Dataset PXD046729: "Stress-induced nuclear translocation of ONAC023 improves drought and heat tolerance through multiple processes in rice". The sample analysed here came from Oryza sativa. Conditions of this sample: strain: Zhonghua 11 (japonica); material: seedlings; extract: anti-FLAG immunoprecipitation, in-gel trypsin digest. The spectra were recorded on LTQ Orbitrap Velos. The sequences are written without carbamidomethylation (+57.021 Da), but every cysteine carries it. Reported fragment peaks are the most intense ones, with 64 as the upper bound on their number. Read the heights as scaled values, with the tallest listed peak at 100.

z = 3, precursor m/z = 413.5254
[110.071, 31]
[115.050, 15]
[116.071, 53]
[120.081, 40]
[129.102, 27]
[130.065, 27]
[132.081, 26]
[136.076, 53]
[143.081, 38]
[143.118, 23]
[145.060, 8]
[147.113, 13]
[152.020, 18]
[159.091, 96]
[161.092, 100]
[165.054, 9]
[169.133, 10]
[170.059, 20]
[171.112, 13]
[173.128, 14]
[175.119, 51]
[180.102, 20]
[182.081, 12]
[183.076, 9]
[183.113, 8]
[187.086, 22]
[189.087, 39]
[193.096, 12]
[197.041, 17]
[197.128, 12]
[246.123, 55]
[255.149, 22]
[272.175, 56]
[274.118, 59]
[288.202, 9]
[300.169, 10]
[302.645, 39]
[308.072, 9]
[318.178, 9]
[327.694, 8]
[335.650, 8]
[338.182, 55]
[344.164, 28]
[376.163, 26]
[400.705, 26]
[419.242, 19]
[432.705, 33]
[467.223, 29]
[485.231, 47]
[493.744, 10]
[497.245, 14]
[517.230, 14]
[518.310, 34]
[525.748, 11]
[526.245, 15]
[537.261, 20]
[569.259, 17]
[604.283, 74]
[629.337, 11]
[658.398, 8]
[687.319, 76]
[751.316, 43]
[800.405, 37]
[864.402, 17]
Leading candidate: TSWIM(ox)HEYR - 0.99
Matched intensity: 62%; Observed mass: 1237.554 Da; Residues whose order the peaks leave open: none
Fragment annotation: 161.092 a2 | 159.091 imm(W) | 687.319 y5-CH4SO | 604.283 y4 | 274.118 internal SW | 272.175 internal WI-CO | 246.123 internal SW-CO | 338.182 y2 | 136.076 imm(Y) | 175.119 y1 | 751.316 y5 | 189.087 b2 | 302.645 y4++ | 800.405 y6-CH4SO | 432.705 y6++ | 110.071 imm(H) | 467.223 y3 | 344.164 y5-CH4SO++ | 376.163 y5++ | 400.705 y6-CH4SO++ | 537.261 y8-CH4SO++ | 569.259 y8++ | 864.402 y6 | 517.230 y7-NH3++ | 525.748 y7++ | 300.169 internal WI | 493.744 y7-CH4SO++